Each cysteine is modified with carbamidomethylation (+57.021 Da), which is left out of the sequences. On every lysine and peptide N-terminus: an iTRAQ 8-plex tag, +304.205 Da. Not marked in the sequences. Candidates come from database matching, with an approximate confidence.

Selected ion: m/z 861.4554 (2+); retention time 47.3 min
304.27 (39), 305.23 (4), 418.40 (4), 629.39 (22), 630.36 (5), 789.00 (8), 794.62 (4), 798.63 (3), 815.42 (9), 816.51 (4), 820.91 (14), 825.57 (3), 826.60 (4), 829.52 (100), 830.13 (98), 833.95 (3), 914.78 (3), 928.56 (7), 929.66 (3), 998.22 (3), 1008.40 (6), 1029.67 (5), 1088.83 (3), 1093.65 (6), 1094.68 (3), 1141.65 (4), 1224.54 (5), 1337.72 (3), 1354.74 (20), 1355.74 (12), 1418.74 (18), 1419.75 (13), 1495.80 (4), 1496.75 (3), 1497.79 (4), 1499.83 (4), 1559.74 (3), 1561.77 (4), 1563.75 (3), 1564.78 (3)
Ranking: {"IM(diox)NVIGEPIDER": 0.90}
Mass error: -0.6 ppm
Intensity explained: 30%
Cleavages seen: 6 of 11
Matched peaks:
| m/z | ion |
|---|---|
| 304.27 | y2 |
| 629.39 | y5 |
| 815.42 | y7 |
| 928.56 | y8 |
| 1141.65 | y10 |
| 418.40 | b1 |
| 794.62 | b4 |
| 1093.65 | b7 |
| 1418.74 | b10 |
| 630.36 | y5 M+1 |
| 816.51 | y7 M+1 |
| 929.66 | y8 M+1 |
| 1094.68 | b7 M+1 |
| 1419.75 | b10 M+1 |

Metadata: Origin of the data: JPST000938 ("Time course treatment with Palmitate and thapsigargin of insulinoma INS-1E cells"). Origin (species): Rattus rattus. Sample details: material: INS-1E insulinoma cells; strain: INS-1E. Digested with trypsin. Tandem mass spectra were obtained on LTQ Orbitrap Velos by means of CID fragmentation. Fragments were measured at unit resolution, so match them within 0.5 m/z.